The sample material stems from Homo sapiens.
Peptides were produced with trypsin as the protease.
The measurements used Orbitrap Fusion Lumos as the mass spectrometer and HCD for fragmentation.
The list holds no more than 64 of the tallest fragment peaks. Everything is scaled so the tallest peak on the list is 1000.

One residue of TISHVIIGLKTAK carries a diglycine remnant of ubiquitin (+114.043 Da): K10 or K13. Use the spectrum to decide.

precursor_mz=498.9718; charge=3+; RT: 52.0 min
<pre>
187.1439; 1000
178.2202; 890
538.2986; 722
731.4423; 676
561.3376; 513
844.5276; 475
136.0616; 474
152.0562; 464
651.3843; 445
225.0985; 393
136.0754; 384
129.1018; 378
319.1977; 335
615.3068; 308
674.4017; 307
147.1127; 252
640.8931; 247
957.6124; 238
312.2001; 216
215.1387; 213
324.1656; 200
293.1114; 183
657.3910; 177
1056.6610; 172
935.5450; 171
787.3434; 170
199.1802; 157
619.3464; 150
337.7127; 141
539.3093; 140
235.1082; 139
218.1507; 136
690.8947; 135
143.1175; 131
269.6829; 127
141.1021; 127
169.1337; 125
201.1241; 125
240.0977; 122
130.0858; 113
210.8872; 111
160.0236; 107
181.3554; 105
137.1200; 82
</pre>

The modification is located at K10, i.e. TISHVIIGLK[+114.0429]TAK. Take y1 at 147.1127, y2 at 218.1507 and y3 at 319.1977: this evidence fits K10 and not K13.

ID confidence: firm, 99%
Identified fragments:
mz,ion
129.1018,y1-H2O
130.0858,y1-NH3
147.1127,y1
187.1439,a2
201.1241,y2-NH3
215.1387,b2
218.1507,y2
225.0985,int(SH)
319.1977,y3
324.1656,int(SHV)
337.7127,y5^2
538.2986,b5
561.3376,y4
640.8931,y11^2
651.3843,b6
657.3910,y5-NH3
731.4423,y6
844.5276,y7
957.6124,y8